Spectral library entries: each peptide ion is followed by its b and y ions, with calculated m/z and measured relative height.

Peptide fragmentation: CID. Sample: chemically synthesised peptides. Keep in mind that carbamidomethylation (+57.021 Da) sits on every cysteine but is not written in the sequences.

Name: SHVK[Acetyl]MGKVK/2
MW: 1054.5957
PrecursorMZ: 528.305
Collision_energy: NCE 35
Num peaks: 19
225.098 66 b2
246.181 13 y2
281.673 5 y5^2+
324.167 35 b3
341.671 5 b6^2+
374.276 4 y3
405.718 5 b7^2+
416.260 13 y7^2+
431.298 18 y4
455.252 24 b8^2+
484.789 21 y8^2+
494.272 25 b4
562.338 25 y5
625.313 19 b5
682.334 11 b6
732.444 64 y6
810.429 24 b7
831.512 100 y7
909.497 45 b8

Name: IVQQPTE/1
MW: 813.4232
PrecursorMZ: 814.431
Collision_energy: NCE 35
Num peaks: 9
249.108 4 y2
341.218 23 b3
346.161 31 y3
469.277 100 b4
474.219 28 y4
566.330 6 b5
602.278 32 y5
667.377 16 b6
701.346 4 y6

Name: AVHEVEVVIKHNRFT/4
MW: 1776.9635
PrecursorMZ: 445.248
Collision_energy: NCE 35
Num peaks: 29
171.113 4 b2
269.143 4 y4^2+
305.843 3 y7^3+
308.172 3 b3
333.166 21 b6^2+
337.672 17 y5^2+
338.866 30 y8^3+
368.885 16 b10^3+
371.889 72 y9^3+
382.701 11 b7^2+
401.720 11 y6^2+
414.903 5 y10^3+
423.235 3 y3
432.235 5 b8^2+
437.214 10 b4
458.262 76 y7^2+
490.940 4 y12^3+
504.620 1 b13^3+
507.796 100 y8^2+
536.283 42 b5
537.278 56 y4
553.642 5 b14^3+
557.330 74 y9^2+
569.649 11 y14^3+
621.851 24 y10^2+
665.325 47 b6
674.337 13 y5
764.394 17 b7
863.462 1 b8

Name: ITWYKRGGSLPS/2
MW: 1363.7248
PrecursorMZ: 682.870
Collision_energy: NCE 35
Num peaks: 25
203.103 19 y2
215.139 3 b2
316.187 4 y3
401.218 6 b3
424.742 2 b6^2+
453.253 2 b7^2+
460.240 5 y5
481.764 4 b8^2+
482.764 7 y9^2+
517.262 3 y6
525.280 9 b9^2+
564.282 9 b4
575.804 95 y10^2+
581.822 31 b10^2+
626.328 41 y11^2+
630.348 26 b11^2+
673.363 39 y7
801.458 30 y8
848.478 11 b6
905.499 4 b7
962.521 7 b8
964.521 26 y9
1049.553 12 b9
1150.600 17 y10
1162.637 100 b10

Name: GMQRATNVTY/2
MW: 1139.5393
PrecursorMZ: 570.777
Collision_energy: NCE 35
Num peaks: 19
182.081 24 y1
283.129 43 y2
382.197 9 y3
412.717 2 y7^2+
429.716 11 b8^2+
473.229 6 b4
476.746 4 y8^2+
480.240 100 b9^2+
496.240 8 y4
542.266 2 y9^2+
544.266 8 b5
597.288 2 y5
645.314 14 b6
668.325 4 y6
759.357 20 b7
824.426 2 y7
858.425 70 b8
952.485 2 y8
959.473 29 b9

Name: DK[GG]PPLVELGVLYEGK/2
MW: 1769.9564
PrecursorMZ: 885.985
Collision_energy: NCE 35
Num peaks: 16
358.172 9 b2
496.240 2 y4
609.324 3 y5
665.362 2 b5
707.403 100 y13^2+
764.430 3 b6
765.414 4 y7
828.472 9 y14^2+
878.498 1 y8
1006.557 1 b8
1007.541 7 y9
1106.609 4 y10
1162.647 2 b10
1275.731 2 b11
1316.746 4 y12
1413.799 48 y13

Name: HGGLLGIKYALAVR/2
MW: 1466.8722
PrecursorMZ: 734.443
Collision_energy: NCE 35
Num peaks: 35
252.109 9 b3
274.187 4 y2
345.224 9 y3
365.193 22 b4
388.742 2 b8^2+
458.309 10 y4
467.298 3 y8^2+
470.274 3 b9^2+
478.277 31 b5
495.808 6 y9^2+
505.793 8 b10^2+
529.346 16 y5
535.299 13 b6
552.350 10 y10^2+
562.335 2 b11^2+
597.853 3 b12^2+
608.892 4 y11^2+
637.403 37 y12^2+
647.388 9 b13^2+
648.383 36 b7
665.914 94 y13^2+
692.409 47 y6
776.478 16 b8
820.504 61 y7
933.588 24 y8
939.541 6 b9
990.609 100 y9
1010.578 16 b10
1103.693 52 y10
1123.662 9 b11
1194.699 5 b12
1216.778 10 y11
1273.799 25 y12
1293.768 16 b13
1330.821 11 y13

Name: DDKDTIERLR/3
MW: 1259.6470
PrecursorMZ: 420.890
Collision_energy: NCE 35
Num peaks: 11
175.119 3 y1
222.656 9 y3^2+
231.061 3 b2
344.661 56 b6^2+
359.156 3 b3
394.243 71 y6^2+
409.182 18 b7^2+
451.756 100 y7^2+
474.183 12 b4
515.804 44 y8^2+
573.347 12 y4